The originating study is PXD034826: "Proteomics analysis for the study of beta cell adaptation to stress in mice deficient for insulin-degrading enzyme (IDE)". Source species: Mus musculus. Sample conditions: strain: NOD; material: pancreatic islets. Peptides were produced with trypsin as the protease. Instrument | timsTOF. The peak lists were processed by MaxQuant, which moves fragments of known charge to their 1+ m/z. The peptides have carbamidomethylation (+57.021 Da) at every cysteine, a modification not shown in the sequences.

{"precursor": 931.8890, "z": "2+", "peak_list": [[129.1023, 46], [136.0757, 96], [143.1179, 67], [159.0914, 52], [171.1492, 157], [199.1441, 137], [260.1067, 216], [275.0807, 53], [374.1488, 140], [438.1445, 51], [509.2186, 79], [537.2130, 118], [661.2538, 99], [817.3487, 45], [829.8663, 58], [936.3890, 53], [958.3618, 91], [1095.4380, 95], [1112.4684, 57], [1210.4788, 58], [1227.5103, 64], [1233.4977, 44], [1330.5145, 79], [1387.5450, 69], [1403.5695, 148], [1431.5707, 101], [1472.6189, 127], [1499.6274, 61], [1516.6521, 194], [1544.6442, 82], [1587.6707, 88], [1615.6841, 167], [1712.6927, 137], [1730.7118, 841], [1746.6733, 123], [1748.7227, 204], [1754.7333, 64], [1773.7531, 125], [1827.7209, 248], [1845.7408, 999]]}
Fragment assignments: y10 (1227.51); b2 +VC (260.11); b3 +N (374.15); b4 +Y (537.21); b10 (1330.51); b11 +T (1431.57); b12 +I (1544.64); b13 +A (1615.68); b14 +D (1730.71); y10-17 (1210.48); y12-17 (1472.62); y14-17 (1746.67); b14-18 (1712.69); a4 (509.22); a11 (1403.57); a12 (1516.65); internal-CN (275.08); internal-CNY (438.14); immonium Y (136.08); immonium W (159.09)
Call: VCNYVDWIQNTIADN plus a calcium ion in place of two protons (+37.947 Da), site not determined [0.90]
Protein: Anionic trypsin-2 (Prss2, P07146)
Protein positions: 232-246
Protein's organism: Mus musculus